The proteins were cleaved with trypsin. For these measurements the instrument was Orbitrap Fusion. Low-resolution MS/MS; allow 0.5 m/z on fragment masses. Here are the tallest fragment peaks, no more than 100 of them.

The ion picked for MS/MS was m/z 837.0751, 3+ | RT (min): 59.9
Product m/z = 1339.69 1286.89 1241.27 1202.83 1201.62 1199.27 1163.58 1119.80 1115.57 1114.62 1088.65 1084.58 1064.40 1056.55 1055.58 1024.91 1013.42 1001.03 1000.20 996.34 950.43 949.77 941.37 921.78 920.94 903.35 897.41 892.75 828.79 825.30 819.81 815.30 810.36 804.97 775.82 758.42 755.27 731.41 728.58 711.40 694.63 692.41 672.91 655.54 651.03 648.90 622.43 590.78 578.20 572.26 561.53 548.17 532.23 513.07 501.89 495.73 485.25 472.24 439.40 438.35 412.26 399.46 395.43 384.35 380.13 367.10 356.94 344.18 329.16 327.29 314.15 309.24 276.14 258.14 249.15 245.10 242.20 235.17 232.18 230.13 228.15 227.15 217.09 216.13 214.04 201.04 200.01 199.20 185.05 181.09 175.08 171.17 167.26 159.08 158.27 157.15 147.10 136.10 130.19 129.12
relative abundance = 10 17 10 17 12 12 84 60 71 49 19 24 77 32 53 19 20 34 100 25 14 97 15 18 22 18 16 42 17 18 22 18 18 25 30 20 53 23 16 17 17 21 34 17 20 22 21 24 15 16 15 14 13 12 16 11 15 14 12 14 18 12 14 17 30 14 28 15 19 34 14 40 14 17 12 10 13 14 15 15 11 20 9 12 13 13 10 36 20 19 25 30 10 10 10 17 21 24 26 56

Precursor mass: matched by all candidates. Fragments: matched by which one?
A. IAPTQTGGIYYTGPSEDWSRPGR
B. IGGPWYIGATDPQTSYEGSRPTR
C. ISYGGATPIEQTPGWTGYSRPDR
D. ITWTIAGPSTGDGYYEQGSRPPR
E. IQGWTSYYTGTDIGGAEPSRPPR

A
Matches among the b and y ions: 17 for A, 6 for B, 3 for C, 7 for D and 8 for E.

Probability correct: 0.99
Marked peaks:
136.10  Y immonium
157.15  a2 or y1-H2O
159.08  W immonium
175.08  y1
185.05  b2
232.18  y2
329.16  y3
485.25  y4
501.89  y8^2+ or b10^2+
572.26  y5
622.43  y11^2+
672.91  y12^2+
758.42  y6
892.75  y15^2+
920.94  y16^2+
949.77  y17^2+
1000.20  y18^2+
1064.40  y19^2+
1114.62  y20^2+